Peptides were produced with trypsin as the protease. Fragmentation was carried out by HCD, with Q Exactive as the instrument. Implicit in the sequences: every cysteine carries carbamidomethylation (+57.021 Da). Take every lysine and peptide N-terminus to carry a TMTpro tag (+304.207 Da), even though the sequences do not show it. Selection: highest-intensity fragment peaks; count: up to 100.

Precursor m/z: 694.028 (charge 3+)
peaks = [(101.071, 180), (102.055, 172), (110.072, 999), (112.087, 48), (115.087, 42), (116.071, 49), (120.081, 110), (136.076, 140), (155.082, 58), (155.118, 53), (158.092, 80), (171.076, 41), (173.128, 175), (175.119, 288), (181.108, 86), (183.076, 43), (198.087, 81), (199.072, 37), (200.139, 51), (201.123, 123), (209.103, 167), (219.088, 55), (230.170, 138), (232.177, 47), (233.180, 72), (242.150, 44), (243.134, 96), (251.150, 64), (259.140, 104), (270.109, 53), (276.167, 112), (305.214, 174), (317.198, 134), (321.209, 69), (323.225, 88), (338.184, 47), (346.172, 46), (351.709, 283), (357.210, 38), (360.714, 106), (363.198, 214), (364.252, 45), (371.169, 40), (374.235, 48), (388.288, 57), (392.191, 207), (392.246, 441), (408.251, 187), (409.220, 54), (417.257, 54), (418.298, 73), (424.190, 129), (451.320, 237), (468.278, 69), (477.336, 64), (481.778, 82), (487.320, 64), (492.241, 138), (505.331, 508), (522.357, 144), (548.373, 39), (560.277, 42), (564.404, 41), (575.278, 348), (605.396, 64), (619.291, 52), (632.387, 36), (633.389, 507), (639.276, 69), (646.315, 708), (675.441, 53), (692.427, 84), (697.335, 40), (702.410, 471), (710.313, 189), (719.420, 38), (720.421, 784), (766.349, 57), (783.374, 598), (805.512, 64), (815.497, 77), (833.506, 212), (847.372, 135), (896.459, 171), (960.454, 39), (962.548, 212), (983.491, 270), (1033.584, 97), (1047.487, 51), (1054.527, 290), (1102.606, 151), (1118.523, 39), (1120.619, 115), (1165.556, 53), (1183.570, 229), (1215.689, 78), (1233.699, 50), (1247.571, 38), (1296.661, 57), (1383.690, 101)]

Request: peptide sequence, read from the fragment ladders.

Neutral precursor mass: 2079.062 Da, from m/z 694.028 at charge 3+.

y ladder, starting at 19.018 for water plus a proton, read from the C-terminus:
y1 175.119: +156.101 = R
y2 276.167: +101.048 = T
y3 363.198: +87.031 = S
y4 492.241: +129.043 = E
y5 639.276: +147.035 = M(+15.99)
y6 710.313: +71.037 = A
y7 847.372: +137.059 = H
y8 960.454: +113.082 = L/I
y9 1047.487: +87.033 = S
y10 1118.523: +71.036 = A
y11 1247.571: +129.048 = E
Intact peptide (MH+) less the final y ion: 832.50 = an unresolved gap

From a start of one proton (1.007), the b ions read from the N-terminal end:
b1 392.246: +391.239 = S with the terminal +304.21
b2 505.331: +113.085 = L/I
b3 633.389: +128.058 = Q
b4 720.421: +87.032 = S
b5 833.506: +113.085 = L/I
b6 962.548: +129.042 = E
b7 1033.584: +71.036 = A
b8 1120.619: +87.035 = S
b9 1233.699: +113.080 = L/I

So the match is SLQSLEASLHAM[Oxidation]ESTR, and its mass works out to 2079.059 Da. Note that the steps do not separate L from I.

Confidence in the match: confident
Fragment annotation: 175.119: y1 | 276.167: y2 | 363.198: y3 | 492.241: y4 | 639.276: y5 | 710.313: y6 | 847.372: y7 | 424.190: y7 2+ | 960.454: y8 | 1047.487: y9 | 1118.523: y10 | 1247.571: y11 | 392.246: b1 | 505.331: b2 | 633.389: b3 | 720.421: b4 | 833.506: b5 | 962.548: b6 | 1033.584: b7 | 1120.619: b8 | 1233.699: b9 | 158.092: y1-NH3 | 259.140: y2-NH3 | 346.172: y3-NH3 | 575.278: y5-CH4SO | 646.315: y6-CH4SO | 783.374: y7-CH4SO | 392.191: y7-CH4SO 2+ | 896.459: y8-CH4SO | 983.491: y9-CH4SO | 1054.527: y10-CH4SO | 1183.570: y11-CH4SO | 1296.661: y12-CH4SO | 1383.690: y13-CH4SO | 487.320: b2-H2O | 702.410: b4-H2O | 815.497: b5-H2O | 1102.606: b8-H2O | 1215.689: b9-H2O | 364.252: a1 | 477.336: a2 | 605.396: a3 | 692.427: a4 | 805.512: a5 | 173.128: internal-SL-CO | 181.108: internal-HA-CO | 201.123: internal-SL | 209.103: internal-HA | 242.150: internal-LQ | 243.134: internal-LE | 251.150: internal-LH | 338.184: internal-SLH | 409.220: internal-ASLH | 101.071: immonium Q | 102.055: immonium E | 110.072: immonium H | 112.087: immonium R-NH3 | 305.214: tag ion